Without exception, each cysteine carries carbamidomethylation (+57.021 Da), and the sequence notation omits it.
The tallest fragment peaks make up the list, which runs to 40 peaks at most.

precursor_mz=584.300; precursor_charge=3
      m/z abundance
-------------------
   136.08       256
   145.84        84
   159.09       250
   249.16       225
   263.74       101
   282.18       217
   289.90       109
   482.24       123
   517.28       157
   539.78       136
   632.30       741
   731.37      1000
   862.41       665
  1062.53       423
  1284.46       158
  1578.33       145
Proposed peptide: YLPALMSLMVDDQVR 90%
Mods: none
Chemical formula: C77H127N19O23S2
Monoisotopic mass: 1749.8794 Da
Share of listed intensity explained: 77%
Bonds covered: 5 of 14
Observed mass: 1749.878 Da
Peak labels:
- 136.08: Imm-Y
- 249.16: a2
- 282.18: internal-LPA
- 517.28: y4
- 632.30: y5
- 731.37: y6
- 862.41: y7
- 1062.53: y9

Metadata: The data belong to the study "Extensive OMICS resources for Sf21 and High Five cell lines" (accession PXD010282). Species listed for the study: Spodoptera frugiperda and Trichoplusia ni. Sample details: strain: High Five; material: cells; extract: tryptic peptides, high pH reversed-phase prefractionated; method: MaxQuant Andromeda peak list, HCD FTMS. The proteins underwent trypsin digestion. Charge deconvolution was applied to those fragments whose charge was readable.